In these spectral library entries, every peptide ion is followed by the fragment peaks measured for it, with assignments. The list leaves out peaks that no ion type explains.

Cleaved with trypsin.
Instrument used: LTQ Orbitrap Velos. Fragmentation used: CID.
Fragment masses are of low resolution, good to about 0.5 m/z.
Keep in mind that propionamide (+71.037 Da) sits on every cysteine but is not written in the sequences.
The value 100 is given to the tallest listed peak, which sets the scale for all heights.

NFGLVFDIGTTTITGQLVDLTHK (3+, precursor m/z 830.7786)
262.22 : 3 <b(2)>
319.17 : 9 <b(3)>
432.21 : 6 <b(4)>
498.40 : 2 <y(4)>
531.45 : 4 <b(5)>
793.13 : 18 <y(15)++ or y(22)+++>
849.56 : 10 <y(16)++>
907.01 : 11 <y(17)++>
953.47 : 2 <y(8)>
963.41 : 3 <b(9)>
964.60 : 2 <b(9) isotope>
980.73 : 100 <y(18)++>
1030.27 : 100 <y(19)++>
1086.90 : 16 <y(20)++>
1111.75 : 3 <y(10)>
1112.72 : 2 <y(10) isotope>
1115.36 : 75 <y(21)++>
How sure: very strong, 99%